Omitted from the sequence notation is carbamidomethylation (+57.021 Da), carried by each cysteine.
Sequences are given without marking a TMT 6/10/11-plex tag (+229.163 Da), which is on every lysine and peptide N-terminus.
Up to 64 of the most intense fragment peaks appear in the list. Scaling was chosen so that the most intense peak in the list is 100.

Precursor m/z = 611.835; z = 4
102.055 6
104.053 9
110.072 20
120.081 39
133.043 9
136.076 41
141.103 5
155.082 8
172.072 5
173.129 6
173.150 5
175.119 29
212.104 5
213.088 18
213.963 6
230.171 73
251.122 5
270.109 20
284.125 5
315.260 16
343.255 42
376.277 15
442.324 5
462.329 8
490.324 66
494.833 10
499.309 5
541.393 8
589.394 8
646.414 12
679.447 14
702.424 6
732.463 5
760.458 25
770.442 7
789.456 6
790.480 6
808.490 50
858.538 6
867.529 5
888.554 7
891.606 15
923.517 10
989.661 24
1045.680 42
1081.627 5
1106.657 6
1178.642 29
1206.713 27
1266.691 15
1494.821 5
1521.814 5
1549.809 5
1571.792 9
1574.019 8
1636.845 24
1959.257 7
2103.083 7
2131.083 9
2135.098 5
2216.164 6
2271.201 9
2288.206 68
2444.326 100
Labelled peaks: p (2444.326), cleaved tag (230.171), b2 (490.324), y4 (808.490), b1 (343.255), imm(F) (120.081), b9 (1178.642), y1 (175.119), b5 (760.458), b13 (1636.845), a1 (315.260), y8 (1266.691), y3 (679.447), b4 (646.414), y5 (923.517), y11 (1571.792), a2 (462.329), b3 (589.394), y4-H2O (790.480), imm(E) (102.055), a5 (732.463), b12 (1521.814)
Candidate: LFVGNLPADITEDEFKR with a sodium ion in place of a proton (+21.982 Da); the site is not settled (90%)
Protein: Splicing factor, proline- and glutamine-rich (SFPQ, P23246)
Taxon: Homo sapiens

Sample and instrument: Sample from Homo sapiens. Sample details: strain: iPSC line with NKX2-1 GFP and SFTPC tdTomato reporters; material: iPSC-derived alveolar epithelial type 2 cells; genotype: doxycycline-inducible KRAS G12D in AAVS1; extract: whole proteome; tmt mix: doxycycline vs vehicle. Digestion protease: trypsin. Instrument: Q Exactive HF-X. Where isotope peaks gave a fragment's charge, it was converted to its singly charged m/z.